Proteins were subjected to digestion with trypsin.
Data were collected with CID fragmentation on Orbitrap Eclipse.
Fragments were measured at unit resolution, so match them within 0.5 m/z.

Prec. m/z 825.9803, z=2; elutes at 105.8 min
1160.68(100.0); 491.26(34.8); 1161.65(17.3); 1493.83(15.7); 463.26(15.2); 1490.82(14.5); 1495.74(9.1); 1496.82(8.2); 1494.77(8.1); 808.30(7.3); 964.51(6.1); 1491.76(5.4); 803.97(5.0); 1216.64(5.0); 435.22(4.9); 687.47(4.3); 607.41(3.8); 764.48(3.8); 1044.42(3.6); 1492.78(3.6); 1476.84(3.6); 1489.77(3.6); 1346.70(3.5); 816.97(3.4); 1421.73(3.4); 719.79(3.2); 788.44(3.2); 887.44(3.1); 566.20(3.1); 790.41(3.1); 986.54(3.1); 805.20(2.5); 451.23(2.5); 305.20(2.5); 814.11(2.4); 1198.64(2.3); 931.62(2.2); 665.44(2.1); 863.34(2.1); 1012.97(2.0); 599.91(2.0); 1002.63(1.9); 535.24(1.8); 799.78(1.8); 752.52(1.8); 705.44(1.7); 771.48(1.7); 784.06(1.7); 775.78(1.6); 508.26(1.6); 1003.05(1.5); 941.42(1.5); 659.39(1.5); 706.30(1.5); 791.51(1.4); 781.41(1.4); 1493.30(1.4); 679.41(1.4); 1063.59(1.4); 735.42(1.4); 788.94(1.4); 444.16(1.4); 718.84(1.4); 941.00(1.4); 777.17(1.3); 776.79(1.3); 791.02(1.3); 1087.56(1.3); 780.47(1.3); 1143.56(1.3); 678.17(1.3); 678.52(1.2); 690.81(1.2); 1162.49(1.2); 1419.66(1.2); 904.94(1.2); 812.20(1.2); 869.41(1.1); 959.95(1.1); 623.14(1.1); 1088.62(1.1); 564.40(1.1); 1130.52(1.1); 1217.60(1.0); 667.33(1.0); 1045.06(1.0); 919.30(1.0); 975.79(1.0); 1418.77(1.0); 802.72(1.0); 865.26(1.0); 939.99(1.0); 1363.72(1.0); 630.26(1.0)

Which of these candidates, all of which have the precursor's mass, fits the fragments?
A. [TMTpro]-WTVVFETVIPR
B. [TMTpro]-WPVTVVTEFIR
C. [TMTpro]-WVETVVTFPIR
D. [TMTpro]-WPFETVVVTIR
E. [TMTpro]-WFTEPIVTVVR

The answer is B, [TMTpro]-WPVTVVTEFIR.

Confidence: near certain, 99%
Identified fragments:
435.22 → y3
665.44 → y5
764.48 → y6
863.34 → y7
964.51 → y8
1160.68 → y10
491.26 → b1
687.47 → b3
788.44 → b4
887.44 → b5
986.54 → b6
1216.64 → b8
1476.84 → b10
1198.64 → b8-18
1346.70 → b9-17
463.26 → a1
816.97 → p-18^2
1161.65 → y10 isotope
1217.60 → b8 isotope